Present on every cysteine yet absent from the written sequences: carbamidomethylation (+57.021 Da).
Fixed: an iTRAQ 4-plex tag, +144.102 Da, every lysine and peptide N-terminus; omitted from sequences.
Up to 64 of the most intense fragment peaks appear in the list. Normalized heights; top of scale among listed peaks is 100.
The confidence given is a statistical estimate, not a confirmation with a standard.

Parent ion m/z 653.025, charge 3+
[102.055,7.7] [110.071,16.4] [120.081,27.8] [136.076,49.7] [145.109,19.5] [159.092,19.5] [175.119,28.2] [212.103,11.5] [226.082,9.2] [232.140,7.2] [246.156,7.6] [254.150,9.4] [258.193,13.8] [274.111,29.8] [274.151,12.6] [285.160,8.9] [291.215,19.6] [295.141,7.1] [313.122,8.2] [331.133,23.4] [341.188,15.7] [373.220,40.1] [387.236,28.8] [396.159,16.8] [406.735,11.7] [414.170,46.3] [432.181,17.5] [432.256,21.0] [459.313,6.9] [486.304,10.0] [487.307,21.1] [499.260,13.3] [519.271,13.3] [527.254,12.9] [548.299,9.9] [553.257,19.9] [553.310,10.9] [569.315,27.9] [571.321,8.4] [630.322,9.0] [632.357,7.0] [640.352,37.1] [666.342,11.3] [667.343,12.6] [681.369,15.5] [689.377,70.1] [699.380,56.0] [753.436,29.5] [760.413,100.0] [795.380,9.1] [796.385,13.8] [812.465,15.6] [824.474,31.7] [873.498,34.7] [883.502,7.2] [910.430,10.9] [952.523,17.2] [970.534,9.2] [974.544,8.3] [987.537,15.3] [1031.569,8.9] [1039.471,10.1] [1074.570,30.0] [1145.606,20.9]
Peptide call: ELPSQLASYALAHSLGR
Posterior probability: 99%
Molecular formula: C84[13C]3H141N24[15N]O26
Monoisotopic mass: 1956.0551 Da
Matched intensity: 42%
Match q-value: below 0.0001
Taxon: Mus musculus
Measured neutral mass: 1956.053 Da
Explained peaks: 102.055 is immonium E; 110.071 is immonium H; 136.076 is immonium Y; 145.109 is tag ion; 175.119 is y1; 232.140 is y2; 246.156 is a1; 274.151 is b1; 285.160 is y5 2+; 387.236 is b2; 432.256 is y4; 553.310 is b4-H2O; 569.315 is y5; 571.321 is b4; 640.352 is y6; 681.369 is b5-H2O; 699.380 is b5; 753.436 is y7; 812.465 is b6; 824.474 is y8; 883.502 is b7; 952.523 is b8-H2O; 970.534 is b8; 987.537 is y9; 1074.570 is y10; 1145.606 is y11

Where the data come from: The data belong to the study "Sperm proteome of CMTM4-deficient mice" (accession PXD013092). Origin (species): Mus musculus. Protease used: trypsin. MS used: Q Exactive.